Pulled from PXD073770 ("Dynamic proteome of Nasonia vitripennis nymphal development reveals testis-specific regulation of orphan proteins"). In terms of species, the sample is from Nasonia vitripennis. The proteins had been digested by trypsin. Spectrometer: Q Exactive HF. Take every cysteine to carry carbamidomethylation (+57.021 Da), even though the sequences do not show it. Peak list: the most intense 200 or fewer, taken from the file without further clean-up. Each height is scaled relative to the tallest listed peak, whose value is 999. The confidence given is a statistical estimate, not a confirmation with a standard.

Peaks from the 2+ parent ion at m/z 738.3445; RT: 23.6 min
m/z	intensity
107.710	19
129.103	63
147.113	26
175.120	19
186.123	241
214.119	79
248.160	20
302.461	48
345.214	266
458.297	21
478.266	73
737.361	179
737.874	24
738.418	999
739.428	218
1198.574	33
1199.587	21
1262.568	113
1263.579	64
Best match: NVGEM(+15.99)DNQNLPTK
Confidence in the match: 90%
Alternatives: none found
Molecular formula: C59H98N18O24S
Monoisotopic mass: 1474.6722 Da
Share of listed intensity explained: 37%
Bonds covered: 5 of 12
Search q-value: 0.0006
Order not shown by the fragments: N1-V2, G3-N9
Assignments: 129.103 (y1-H2O+), 147.113 (y1+), 186.123 (a2+), 214.119 (b2+), 248.160 (y2+), 345.214 (y3+), 458.297 (y4+), 1198.574 (y11-CH4SO+), 1199.587 (y11-CH4SO+ M+1), 1262.568 (y11+), 1263.579 (y11+ M+1)